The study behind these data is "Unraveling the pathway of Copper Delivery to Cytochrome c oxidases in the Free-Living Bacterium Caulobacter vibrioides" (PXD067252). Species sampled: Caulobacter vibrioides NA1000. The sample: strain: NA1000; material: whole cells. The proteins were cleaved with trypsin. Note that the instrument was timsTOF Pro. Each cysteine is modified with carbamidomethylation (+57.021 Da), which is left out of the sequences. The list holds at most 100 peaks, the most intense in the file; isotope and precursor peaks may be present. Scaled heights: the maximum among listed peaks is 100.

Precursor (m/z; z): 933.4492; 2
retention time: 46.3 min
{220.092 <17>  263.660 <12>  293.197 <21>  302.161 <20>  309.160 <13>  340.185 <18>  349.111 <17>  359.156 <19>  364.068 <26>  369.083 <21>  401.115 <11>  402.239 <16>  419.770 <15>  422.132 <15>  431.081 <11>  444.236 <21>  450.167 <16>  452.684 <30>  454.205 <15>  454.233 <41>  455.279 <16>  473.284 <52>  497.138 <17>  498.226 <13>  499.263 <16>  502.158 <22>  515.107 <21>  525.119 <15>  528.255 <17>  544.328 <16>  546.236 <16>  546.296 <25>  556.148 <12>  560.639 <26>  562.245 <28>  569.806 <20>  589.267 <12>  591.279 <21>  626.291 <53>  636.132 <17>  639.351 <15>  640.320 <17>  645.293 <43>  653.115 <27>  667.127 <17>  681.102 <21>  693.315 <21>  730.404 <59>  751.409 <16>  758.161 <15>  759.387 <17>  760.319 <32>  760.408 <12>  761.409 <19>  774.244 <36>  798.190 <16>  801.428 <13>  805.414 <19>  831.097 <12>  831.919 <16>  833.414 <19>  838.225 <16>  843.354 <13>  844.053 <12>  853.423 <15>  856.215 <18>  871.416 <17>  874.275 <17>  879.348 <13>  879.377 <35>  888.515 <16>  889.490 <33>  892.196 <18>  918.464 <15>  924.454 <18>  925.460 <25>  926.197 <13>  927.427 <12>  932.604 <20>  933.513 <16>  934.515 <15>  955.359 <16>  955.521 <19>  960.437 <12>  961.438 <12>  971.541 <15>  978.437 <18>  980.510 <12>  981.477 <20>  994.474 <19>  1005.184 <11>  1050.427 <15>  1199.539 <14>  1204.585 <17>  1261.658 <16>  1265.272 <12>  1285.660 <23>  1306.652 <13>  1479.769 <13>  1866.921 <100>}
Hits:
1. GEFDLTDTVSAWAALGGR [0.90]
Calculated monoisotopic mass: 1864.8955 Da; Error: -6.3 ppm; Cleavages seen: 8 of 17; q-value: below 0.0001; Taxon: Caulobacter vibrioides; Measured neutral mass: 1864.884 Da
Labelled peaks: 402.24 [y4], 473.28 [y5], 544.33 [y6], 562.25 [b5], 645.29 [b6-H2O], 730.40 [y7], 760.32 [b7-H2O], 801.43 [y8], 831.92 [y16-NH3++], 879.38 [b8], 924.45 [precursor-H2O++], 960.44 [b9-H2O], 961.44 [b9-H2O iso1], 978.44 [b9]